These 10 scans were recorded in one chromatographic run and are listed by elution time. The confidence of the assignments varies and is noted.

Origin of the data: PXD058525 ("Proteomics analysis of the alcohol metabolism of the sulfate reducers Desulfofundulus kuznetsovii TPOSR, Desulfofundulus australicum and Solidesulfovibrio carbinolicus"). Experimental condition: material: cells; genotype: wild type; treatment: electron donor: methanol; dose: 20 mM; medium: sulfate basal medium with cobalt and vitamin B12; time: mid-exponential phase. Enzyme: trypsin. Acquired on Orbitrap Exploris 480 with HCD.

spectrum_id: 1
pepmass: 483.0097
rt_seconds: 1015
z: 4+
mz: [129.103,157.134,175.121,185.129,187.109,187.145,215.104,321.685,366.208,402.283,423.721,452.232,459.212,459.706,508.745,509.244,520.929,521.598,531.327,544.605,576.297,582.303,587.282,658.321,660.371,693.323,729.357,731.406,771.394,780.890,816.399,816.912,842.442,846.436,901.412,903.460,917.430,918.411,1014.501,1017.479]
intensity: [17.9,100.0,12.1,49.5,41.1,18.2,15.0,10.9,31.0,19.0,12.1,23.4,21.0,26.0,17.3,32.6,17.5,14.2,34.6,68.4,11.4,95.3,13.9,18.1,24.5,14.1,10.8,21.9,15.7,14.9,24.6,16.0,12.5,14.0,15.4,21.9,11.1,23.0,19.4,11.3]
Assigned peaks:
ion	m/z
a(2)	157.134
y(1)	175.121
b(2)	185.129
y(5)-H2O^2+	321.685
y(6)^2+	366.208
y(3)	402.283
y(7)^2+	423.721
y(8)^2+	452.232
y(14)^3+	520.929
y(4)	531.327
y(15)^3+	544.605
y(16)^3+	582.303
y(5)	660.371
y(6)	731.406
y(14)^2+	780.890
y(15)^2+	816.399
y(7)	846.436
y(8)	903.460
Best hit: ALLATREEAAGDAEEKVR, 99%

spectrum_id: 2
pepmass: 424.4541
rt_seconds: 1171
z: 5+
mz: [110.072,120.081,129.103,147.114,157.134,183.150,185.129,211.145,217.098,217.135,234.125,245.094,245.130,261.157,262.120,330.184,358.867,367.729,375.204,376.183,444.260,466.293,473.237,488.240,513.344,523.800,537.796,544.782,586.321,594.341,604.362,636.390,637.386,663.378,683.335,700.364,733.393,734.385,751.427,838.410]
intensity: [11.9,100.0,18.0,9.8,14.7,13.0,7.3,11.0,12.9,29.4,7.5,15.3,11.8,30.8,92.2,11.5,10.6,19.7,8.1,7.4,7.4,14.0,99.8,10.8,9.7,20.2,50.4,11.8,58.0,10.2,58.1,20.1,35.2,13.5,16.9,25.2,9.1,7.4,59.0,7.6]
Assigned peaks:
ion	m/z
immonium H	110.072
b(2)-NH3^2+	120.081
y(1)-H2O	129.103
y(1)	147.114
b(9)^3+	358.867
y(9)^2+	466.293
y(5)	513.344
b(9)^2+	537.796
b(10)^2+	594.341
Best hit: VRLEHRPGELPLAHPVLGK, 60% / none of these, 40%
Probably mixed in: FNLPDNK, charge 2, m/z 424.22; its peaks: y(2) 261.157, b(2) 262.120, b(3) 375.204, y(3) 376.183, y(4) 473.237, y(5) 586.321, y(6) 700.364

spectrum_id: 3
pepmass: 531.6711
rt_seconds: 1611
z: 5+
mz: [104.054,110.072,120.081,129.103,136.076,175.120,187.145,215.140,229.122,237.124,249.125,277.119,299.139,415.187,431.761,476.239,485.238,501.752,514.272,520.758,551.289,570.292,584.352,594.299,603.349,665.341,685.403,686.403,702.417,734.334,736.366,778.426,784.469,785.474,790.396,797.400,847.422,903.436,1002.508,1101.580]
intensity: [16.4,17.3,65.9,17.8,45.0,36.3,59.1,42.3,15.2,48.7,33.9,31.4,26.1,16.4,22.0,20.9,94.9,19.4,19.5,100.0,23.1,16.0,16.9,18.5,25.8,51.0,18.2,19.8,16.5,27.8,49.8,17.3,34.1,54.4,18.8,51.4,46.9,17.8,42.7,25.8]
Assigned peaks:
ion	m/z
immonium H	110.072
immonium F	120.081
y(1)	175.120
int LD	229.122
int LDAD	415.187
y(9)-H2O^2+	476.239
y(9)^2+	485.238
b(9)^2+	501.752
y(10)^2+	520.758
b(10)^2+	551.289
y(11)^2+	570.292
b(12)^2+	665.341
y(6)-H2O	736.366
b(8)	903.436
b(9)	1002.508
b(10)	1101.580
Best hit: LAGQRDDFVVLDADVAGGTGTHHFR, 90%

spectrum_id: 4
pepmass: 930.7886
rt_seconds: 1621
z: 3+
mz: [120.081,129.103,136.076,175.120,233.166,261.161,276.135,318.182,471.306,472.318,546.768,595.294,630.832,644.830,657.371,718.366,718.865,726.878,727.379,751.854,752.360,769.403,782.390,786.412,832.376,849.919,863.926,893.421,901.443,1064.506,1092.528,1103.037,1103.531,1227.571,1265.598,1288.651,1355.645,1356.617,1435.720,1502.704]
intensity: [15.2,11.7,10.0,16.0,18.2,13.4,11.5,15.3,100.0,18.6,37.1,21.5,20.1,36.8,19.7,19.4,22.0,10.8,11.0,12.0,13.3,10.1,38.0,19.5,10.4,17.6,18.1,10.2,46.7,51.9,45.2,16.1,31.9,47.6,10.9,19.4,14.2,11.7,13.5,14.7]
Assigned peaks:
ion	m/z
immonium F	120.081
immonium Y	136.076
y(1)	175.120
a(2)	233.166
b(2)	261.161
int FQ	276.135
b(3)	318.182
y(4)	471.306
b(10)^2+	546.768
b(11)^2+	595.294
b(12)^2+	644.830
y(6)	657.371
b(13)^2+	718.366
b(13)^2+ iso1	718.865
y(12)^2+	751.854
y(12)^2+ iso1	752.360
b(7)	769.403
b(14)^2+	782.390
y(7)	786.412
y(14)^2+	849.919
b(15)^2+	863.926
y(8)	901.443
y(9)	1064.506
b(10)	1092.528
y(10)	1227.571
y(22)^2+	1265.598
b(12)	1288.651
b(13)	1435.720
y(12)	1502.704
Best hit: IFGVQSHHADPVFQYYDEADPAKR, 99%

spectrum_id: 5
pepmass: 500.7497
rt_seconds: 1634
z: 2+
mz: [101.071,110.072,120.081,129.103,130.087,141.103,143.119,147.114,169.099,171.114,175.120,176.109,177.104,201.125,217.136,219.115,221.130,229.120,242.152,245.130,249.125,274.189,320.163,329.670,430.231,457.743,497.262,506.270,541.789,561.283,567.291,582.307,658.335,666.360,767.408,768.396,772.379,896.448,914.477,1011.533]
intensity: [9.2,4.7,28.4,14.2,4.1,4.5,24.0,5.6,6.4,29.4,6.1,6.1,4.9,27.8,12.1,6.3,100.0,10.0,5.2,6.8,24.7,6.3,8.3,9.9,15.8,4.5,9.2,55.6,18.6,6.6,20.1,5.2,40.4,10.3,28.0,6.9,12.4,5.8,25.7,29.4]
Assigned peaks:
ion	m/z
y(1)	175.120
a(2)	201.125
b(2)	229.120
y(5)^2+	329.670
y(4)	561.283
y(5)	658.335
y(6)	772.379
Best hit: DLNPWAER, 98%
Probably mixed in: TFAVAPFTVHGPEK, charge 3, m/z 500.94; its peaks: y(1) 147.114, b(2) 249.125, b(3) 320.163, y(4) 430.231, y(5) 567.291, y(6) 666.360, y(7) 767.408, y(8) 914.477, y(9) 1011.533

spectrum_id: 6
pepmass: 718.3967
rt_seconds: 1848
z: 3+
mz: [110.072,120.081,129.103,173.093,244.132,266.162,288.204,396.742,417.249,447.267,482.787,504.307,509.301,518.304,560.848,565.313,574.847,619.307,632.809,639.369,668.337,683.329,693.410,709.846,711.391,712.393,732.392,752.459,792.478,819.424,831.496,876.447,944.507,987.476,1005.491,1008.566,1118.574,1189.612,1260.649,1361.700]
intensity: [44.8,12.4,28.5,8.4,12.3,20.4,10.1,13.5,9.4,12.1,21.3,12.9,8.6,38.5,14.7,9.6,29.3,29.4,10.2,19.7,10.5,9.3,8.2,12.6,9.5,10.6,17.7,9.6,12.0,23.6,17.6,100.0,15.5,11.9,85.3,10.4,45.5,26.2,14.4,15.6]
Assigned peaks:
ion	m/z
immonium H	110.072
int TA	173.093
int DK	244.132
b(2)	266.162
y(2)	288.204
b(7)^2+	396.742
y(3)	417.249
b(8)^2+	447.267
b(9)^2+	482.787
b(10)-H2O^2+	509.301
b(10)^2+	518.304
b(5)	565.313
b(11)^2+	574.847
y(5)	619.307
b(12)^2+	639.369
b(6)	693.410
b(14)^2+	711.391
precursor-H2O^3+	712.393
y(6)	732.392
b(7)	792.478
y(7)	819.424
y(8)	876.447
y(18)^2+	944.507
y(9)-H2O	987.476
y(9)	1005.491
y(19)^2+	1008.566
y(10)	1118.574
y(11)	1189.612
y(12)	1260.649
y(13)	1361.700
Best hit: HKLADKVTAALEGSLSDELR, 99%

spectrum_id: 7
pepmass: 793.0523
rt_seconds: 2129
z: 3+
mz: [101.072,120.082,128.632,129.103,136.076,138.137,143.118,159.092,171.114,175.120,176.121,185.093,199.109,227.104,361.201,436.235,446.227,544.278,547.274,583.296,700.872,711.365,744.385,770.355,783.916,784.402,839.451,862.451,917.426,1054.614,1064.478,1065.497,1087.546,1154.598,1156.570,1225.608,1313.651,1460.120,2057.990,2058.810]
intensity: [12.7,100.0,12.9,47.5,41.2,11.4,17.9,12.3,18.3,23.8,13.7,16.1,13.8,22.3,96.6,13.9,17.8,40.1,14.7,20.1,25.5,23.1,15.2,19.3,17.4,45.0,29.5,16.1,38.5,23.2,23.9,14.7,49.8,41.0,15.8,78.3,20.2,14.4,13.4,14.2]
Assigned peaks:
ion	m/z
immonium Q	101.072
immonium F	120.082
y(1)-H2O	129.103
immonium Y	136.076
b(4)	436.235
y(4)	446.227
y(10)^2+	544.278
y(5)	547.274
b(7)	770.355
y(8)	862.451
b(8)	917.426
b(9)	1064.478
y(10)	1087.546
y(12)	1313.651
Best hit: ANHLYGNFFPEPQAMLTPDSK, 90%

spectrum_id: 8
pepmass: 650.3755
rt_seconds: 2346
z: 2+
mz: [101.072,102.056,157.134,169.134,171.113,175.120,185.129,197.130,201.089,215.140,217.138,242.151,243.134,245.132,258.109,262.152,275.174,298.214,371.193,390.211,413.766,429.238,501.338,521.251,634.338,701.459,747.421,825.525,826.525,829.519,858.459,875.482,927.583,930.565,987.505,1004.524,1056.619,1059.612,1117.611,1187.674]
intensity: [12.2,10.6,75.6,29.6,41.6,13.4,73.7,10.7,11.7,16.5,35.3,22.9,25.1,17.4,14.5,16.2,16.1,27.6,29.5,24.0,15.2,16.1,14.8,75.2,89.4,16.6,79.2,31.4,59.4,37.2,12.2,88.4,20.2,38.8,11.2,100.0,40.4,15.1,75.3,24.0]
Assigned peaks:
ion	m/z
immonium E	102.056
y(1)	175.120
a(2)	217.138
b(2)	245.132
y(7)	825.525
Best hit: LMETPVELLVR, 90%
Probably mixed in: IGAETGASILLGAK, charge 2, m/z 650.88; its peaks: b(2) 171.113, b(3) 242.151, b(4) 371.193, y(5) 501.338, y(7) 701.459, y(9) 829.519, y(10) 930.565

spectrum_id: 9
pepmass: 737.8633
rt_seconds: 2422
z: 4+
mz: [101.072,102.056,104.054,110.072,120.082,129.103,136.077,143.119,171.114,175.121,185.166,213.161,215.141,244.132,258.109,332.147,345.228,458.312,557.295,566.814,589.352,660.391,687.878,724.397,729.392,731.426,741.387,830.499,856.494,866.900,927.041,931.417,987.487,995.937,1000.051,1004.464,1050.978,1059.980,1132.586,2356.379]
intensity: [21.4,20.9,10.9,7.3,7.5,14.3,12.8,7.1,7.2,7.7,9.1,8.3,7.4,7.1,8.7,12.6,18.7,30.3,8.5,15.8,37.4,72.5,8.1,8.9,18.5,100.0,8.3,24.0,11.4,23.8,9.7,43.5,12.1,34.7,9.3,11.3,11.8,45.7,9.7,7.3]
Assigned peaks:
ion	m/z
immonium Q	101.072
immonium E	102.056
immonium M	104.054
immonium H	110.072
immonium Y	136.077
int VA-CO	143.119
int VA	171.114
y(1)	175.121
int TL	215.141
b(2)	244.132
int QE	258.109
y(3)	345.228
y(4)	458.312
b(5)	557.295
y(5)	589.352
y(6)	660.391
y(7)	731.426
b(7)-H2O	741.387
y(8)	830.499
b(15)^2+	866.900
b(16)^2+	931.417
b(17)^2+	995.937
b(18)-H2O^2+	1050.978
b(18)^2+	1059.980
Best hit: DKLEATTLDMADHYQEEQVAAMLAVR, 98%

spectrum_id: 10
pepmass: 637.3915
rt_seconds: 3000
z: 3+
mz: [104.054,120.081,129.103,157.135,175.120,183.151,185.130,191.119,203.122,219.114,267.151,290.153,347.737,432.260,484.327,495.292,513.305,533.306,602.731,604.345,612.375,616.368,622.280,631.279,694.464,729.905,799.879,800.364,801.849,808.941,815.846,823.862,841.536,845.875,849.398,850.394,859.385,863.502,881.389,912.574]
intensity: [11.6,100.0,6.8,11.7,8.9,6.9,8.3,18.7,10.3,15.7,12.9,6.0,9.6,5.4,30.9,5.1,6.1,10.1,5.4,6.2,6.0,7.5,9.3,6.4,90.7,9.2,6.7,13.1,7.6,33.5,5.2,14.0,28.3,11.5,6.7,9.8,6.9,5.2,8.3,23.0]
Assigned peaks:
ion	m/z
immonium F	120.081
a(2)	157.135
y(1)	175.120
b(2)	185.130
int AF-CO	191.119
int AF	219.114
y(6)^2+	347.737
y(4)	484.327
b(5)-H2O	495.292
b(5)	513.305
b(6)	612.375
y(6)	694.464
y(7)	841.536
y(8)	912.574
Best hit: ALNTLVVTSVAFPLPVLR, 90%